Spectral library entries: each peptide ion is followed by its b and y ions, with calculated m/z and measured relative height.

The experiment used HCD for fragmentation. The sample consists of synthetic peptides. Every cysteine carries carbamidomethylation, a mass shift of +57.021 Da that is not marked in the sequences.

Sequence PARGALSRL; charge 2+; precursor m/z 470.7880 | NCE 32
(132.102; 0.236) "y1";
(169.097; 0.260) "b2";
(325.198; 0.294) "b3";
(386.743; 0.226) "y7++";
(405.241; 0.771) "b8++";
(422.262; 0.200) "y8++";
(559.356; 0.187) "y5";
(566.341; 0.418) "b6";
(616.378; 1.000) "y6";
(653.373; 0.370) "b7"

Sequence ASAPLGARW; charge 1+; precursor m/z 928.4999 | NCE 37
(205.097; 0.262) "y1";
(327.166; 0.694) "b4";
(361.198; 0.300) "y2";
(489.257; 0.226) "y4";
(497.272; 0.296) "b6";
(568.309; 0.278) "b7";
(699.394; 0.616) "y6";
(724.410; 1.000) "b8";
(770.431; 0.215) "y7"

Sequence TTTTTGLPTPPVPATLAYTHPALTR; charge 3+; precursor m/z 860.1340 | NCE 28
(175.119; 0.009) "y1";
(203.103; 0.028) "b2";
(276.167; 0.006) "y2";
(304.150; 0.006) "b3";
(389.251; 0.003) "y3";
(405.198; 0.012) "b4";
(506.246; 0.006) "b5";
(515.277; 0.004) "y9++";
(563.267; 0.030) "b6";
(676.351; 0.053) "b7";
(694.399; 0.021) "y6";
(706.388; 0.053) "y13++";
(755.922; 0.006) "y14++";
(773.404; 0.003) "b8";
(795.447; 0.022) "y7";
(804.449; 0.022) "y15++";
(852.975; 1.000) "y16++";
(903.499; 0.035) "y17++";
(952.025; 0.416) "y18++";
(958.510; 0.021) "y8";
(1008.568; 0.026) "y19++";
(1029.548; 0.022) "y9";
(1037.078; 0.028) "y20++";
(1087.602; 0.011) "y21++";
(1138.126; 0.003) "y22++";
(1142.632; 0.012) "y10";
(1167.626; 0.004) "b12";
(1243.679; 0.006) "y11";
(1314.716; 0.005) "y12";
(1411.769; 0.106) "y13";
(1510.838; 0.006) "y14";
(1607.890; 0.020) "y15";
(1704.943; 0.011) "y16"

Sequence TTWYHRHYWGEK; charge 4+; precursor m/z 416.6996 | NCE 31
(147.113; 0.672) "y1";
(203.103; 0.160) "b2";
(276.155; 0.073) "y2";
(333.177; 0.434) "y3";
(371.518; 0.070) "y8+++";
(410.193; 0.138) "y6++";
(423.206; 0.054) "b6++";
(425.872; 0.105) "y9+++";
(487.899; 0.254) "y10+++";
(488.243; 0.379) "y7++";
(519.256; 0.377) "y4";
(521.581; 0.214) "y11+++";
(556.773; 0.621) "y8++";
(638.305; 1.000) "y9++";
(682.320; 0.216) "y5";
(694.818; 0.036) "b10++";
(731.344; 0.145) "y10++";
(819.378; 0.087) "y6";
(975.480; 0.040) "y7"